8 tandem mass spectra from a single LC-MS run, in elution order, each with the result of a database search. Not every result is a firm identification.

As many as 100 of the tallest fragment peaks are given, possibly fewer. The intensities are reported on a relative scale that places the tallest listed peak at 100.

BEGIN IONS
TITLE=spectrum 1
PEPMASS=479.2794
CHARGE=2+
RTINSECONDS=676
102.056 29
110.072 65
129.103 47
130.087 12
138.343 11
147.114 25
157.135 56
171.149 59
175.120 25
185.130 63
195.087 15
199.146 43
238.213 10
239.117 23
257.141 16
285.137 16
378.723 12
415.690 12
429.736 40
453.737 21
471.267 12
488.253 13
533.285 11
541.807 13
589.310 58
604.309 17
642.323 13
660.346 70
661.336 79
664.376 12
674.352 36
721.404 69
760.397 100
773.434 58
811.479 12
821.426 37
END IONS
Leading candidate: ALLATQGQR (highly likely, 95%)
Intensity explained: 27%
Bonds covered: 4 of 8
Measured neutral mass: 956.544 Da
Ion assignments:
157.135,a2
175.120,y1
185.130,b2
589.310,y5
660.346,y6
773.434,y7

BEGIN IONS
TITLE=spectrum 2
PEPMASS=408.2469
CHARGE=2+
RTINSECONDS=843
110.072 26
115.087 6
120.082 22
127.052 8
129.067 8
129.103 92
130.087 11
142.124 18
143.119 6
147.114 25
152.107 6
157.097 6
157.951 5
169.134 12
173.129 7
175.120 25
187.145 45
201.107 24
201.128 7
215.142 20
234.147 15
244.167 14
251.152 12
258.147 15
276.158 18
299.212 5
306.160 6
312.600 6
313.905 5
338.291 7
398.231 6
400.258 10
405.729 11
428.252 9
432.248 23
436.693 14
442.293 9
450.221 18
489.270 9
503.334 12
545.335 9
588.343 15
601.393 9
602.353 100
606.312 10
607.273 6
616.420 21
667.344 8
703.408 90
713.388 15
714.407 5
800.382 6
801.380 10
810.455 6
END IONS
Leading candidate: unassigned
Measured neutral mass: 814.479 Da

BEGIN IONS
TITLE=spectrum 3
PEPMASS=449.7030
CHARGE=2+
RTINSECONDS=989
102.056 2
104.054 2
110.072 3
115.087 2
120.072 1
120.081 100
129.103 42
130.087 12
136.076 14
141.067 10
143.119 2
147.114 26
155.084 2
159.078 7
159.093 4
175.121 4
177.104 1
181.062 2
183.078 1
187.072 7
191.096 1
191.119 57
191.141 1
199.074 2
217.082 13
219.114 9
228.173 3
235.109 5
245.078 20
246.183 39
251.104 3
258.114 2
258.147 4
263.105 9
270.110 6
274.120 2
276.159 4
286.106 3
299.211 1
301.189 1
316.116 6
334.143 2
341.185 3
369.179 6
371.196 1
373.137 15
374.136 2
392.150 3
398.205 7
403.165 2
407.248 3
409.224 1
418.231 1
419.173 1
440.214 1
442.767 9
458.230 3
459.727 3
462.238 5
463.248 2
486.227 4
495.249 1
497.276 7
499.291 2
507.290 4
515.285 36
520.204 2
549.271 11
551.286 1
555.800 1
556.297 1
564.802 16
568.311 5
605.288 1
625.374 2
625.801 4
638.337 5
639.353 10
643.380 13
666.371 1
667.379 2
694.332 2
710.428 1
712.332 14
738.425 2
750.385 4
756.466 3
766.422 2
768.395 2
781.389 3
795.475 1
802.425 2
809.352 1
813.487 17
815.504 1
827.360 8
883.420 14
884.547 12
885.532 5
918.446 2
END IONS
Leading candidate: ADYSWEK (almost certain, 98%)
Intensity explained: 22%
Bonds covered: 6 of 6
Measured neutral mass: 897.391 Da
Ion assignments:
102.056,immonium E
129.103,y1-H2O
130.087,y1-NH3
136.076,immonium Y
147.114,y1
159.078,a2
159.093,immonium W
187.072,b2
258.147,y2-H2O
276.159,y2
462.238,y3
549.271,y4
694.332,y5-H2O
712.332,y5
809.352,y6-H2O
827.360,y6
Another precursor seems to contribute: AFDEAGIKPGDVK (3+, m/z 449.57): b2 219.114, y2 246.183, b3 334.143, y4 418.231, y5 515.285, y6 643.380, y7 756.466, y8 813.487

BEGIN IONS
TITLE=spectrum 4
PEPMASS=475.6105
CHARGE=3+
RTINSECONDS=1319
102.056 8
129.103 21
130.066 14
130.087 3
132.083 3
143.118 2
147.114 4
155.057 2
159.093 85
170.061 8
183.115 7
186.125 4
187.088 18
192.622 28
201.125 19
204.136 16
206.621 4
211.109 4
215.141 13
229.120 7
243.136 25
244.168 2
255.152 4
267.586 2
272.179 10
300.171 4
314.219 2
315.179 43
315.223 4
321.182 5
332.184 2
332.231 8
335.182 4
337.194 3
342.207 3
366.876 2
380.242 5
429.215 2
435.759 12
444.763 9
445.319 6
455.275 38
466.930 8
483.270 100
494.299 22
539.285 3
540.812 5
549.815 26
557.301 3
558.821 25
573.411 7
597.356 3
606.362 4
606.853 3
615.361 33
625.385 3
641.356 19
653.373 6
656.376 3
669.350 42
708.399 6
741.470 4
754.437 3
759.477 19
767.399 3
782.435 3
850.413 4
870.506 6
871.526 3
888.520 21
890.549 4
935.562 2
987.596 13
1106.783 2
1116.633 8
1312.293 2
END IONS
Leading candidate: unknown
Measured neutral mass: 1423.810 Da

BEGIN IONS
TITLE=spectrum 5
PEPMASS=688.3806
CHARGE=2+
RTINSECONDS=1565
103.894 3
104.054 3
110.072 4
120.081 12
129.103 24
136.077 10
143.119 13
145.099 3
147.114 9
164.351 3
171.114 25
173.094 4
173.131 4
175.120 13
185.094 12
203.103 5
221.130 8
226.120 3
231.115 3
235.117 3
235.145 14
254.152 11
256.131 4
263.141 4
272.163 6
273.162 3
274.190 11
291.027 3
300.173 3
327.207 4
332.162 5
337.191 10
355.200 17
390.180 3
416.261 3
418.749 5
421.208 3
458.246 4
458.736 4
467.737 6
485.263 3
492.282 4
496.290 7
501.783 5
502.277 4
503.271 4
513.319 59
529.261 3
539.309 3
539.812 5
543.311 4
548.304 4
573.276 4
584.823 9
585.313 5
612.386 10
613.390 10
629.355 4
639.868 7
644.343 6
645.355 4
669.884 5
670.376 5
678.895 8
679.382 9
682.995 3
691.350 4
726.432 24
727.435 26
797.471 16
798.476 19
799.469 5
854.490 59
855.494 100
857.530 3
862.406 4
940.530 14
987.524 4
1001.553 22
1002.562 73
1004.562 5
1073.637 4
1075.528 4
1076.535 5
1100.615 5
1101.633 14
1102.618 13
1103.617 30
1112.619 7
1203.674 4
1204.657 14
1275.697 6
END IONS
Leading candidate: no peptide assigned
Measured neutral mass: 1374.747 Da

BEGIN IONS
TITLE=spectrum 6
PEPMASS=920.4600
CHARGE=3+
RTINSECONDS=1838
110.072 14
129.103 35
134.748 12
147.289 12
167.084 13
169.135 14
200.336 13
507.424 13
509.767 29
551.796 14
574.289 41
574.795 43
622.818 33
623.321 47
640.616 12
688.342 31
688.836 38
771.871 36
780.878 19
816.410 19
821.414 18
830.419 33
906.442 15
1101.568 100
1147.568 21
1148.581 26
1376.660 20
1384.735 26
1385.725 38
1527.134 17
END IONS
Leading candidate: VYHRPLHDEPMPSVPVLEEVMER (about even, 60%)
Measured neutral mass: 2758.358 Da
Ion assignments:
110.072,immonium H
509.767,b8++
574.289,b9++
574.795,b9++ iso1
622.818,b10++
623.321,b10++ iso1
688.342,b11++
771.871,b13-NH3++
821.414,b14-NH3++
1101.568,y9
1147.568,b9
1148.581,b9 iso1
1384.735,y12

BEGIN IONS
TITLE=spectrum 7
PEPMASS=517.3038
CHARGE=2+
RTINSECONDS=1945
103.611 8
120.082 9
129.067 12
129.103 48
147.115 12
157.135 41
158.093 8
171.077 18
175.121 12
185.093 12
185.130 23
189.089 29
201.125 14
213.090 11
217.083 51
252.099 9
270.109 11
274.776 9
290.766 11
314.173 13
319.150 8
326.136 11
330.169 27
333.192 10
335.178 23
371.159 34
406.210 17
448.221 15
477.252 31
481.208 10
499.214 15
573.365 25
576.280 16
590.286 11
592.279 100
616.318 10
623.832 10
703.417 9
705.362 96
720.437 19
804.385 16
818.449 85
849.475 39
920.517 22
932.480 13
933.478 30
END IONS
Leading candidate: LAEFLAELK (highly likely, 90%)
Intensity explained: 24%
Bonds covered: 5 of 8
Measured neutral mass: 1032.593 Da
Ion assignments:
120.082,immonium F
129.103,y1-H2O
147.115,y1
157.135,a2
185.130,b2
314.173,b3
573.365,y5
703.417,y6-NH3
720.437,y6
849.475,y7
920.517,y8
Another precursor seems to contribute: AGKFETLADVVKEVGADSAR (4+, m/z 516.53): b2 129.067, y1 175.121, y3 333.192, y4 448.221, y6 576.280, y8 804.385, b8 818.449, b9 933.478

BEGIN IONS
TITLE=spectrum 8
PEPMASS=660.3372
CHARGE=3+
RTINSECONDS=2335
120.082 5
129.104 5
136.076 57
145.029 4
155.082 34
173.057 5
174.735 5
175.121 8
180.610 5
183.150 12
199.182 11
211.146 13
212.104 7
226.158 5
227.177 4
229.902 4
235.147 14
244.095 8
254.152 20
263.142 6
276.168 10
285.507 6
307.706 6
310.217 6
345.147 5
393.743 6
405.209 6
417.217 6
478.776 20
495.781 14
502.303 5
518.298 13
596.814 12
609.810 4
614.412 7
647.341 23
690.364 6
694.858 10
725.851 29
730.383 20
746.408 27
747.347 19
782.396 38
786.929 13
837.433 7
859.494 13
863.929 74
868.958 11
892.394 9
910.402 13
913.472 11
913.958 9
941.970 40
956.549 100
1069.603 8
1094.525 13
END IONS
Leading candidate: DGAYLAAVMGEDGLRVWR (highly likely, 90%)
Intensity explained: 16%
Bonds covered: 8 of 17
Measured neutral mass: 1977.990 Da
Ion assignments:
136.076,immonium Y
173.057,b2
175.121,y1
244.095,b3
393.743,y6++
609.810,y10++
694.858,y12++
730.383,y13++
786.929,y14++
Another precursor seems to contribute: VYGDTPNYLPLVELETR (3+, m/z 660.34): b2 263.142, y2 276.168, y3 405.209, y4 518.298, y5 647.341, y6 746.408, y7 859.494, b8 910.402, y8 956.549

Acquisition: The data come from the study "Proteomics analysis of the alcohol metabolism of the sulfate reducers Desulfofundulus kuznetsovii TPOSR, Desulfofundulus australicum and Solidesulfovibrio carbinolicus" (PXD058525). Experimental condition: material: cells; genotype: wild type; treatment: electron donor: ethanol; dose: 20 mM; medium: sulfate basal medium with cobalt and vitamin B12; time: mid-exponential phase. Digestion of the proteins employed trypsin. For these measurements the instrument was Orbitrap Exploris 480 and fragmentation was done by HCD.